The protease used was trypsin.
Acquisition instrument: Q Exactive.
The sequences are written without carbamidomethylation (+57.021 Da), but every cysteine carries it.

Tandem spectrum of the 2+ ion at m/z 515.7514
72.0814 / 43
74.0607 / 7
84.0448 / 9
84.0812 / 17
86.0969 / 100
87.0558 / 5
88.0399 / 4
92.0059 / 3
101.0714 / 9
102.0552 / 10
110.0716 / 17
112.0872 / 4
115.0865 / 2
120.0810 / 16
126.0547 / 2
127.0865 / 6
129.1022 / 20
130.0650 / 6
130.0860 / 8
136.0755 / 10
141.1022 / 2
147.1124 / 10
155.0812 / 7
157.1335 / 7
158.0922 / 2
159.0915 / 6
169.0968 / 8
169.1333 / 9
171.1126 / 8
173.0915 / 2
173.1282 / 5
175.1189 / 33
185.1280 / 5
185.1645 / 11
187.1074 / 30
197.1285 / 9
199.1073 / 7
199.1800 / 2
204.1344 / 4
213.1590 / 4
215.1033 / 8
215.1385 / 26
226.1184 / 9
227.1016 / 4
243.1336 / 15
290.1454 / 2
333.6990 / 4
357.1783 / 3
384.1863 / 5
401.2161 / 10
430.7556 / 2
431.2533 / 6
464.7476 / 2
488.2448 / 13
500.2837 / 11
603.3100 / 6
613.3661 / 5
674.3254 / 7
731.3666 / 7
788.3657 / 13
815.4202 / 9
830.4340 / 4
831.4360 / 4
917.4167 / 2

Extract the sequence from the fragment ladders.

From precursor m/z 515.7514 and charge 2+, the neutral mass comes to 1029.488 Da.

Starting from water plus a proton (19.018), the y series reads from the C-terminus:
y1 175.1189: +156.1011 = R
y3 401.2161: +226.0972 = a gap that fits E + P (order open)
y4 488.2448: +87.0287 = S
y5 674.3254: +186.0806 = W
y6 788.3657: +114.0403 = N
y7 917.4167: +129.0510 = E
Gap from the last y ion to MH+: 113.08 = L/I

Reading from the N-terminal end, the b series starts at a proton (1.007):
b2 243.1336: +242.1263 = a gap that fits E + L/I, or K + N (order open)
b3 357.1783: +114.0447 = N

Putting the steps together: LENWS{226.0972}R. This is not a full sequence. I and L are not distinguished.

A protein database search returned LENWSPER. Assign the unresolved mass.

226.0972 Da is PE, whose residues add up to 226.095.
Its calculated mass is 1029.488 Da, and the precursor gives 1029.488.

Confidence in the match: confident
Ion assignments: immonium E-H2O (84.0448), immonium L/I (86.0969), immonium N (87.0558), immonium E (102.0552), immonium R-NH3 (112.0872), y1-NH3 (158.0922), immonium W (159.0915), y1 (175.1189), a2 (215.1385), b2 (243.1336), b3 (357.1783), y3-NH3 (384.1863), y3 (401.2161), y4 (488.2448), y5 (674.3254), y6 (788.3657), y7 (917.4167)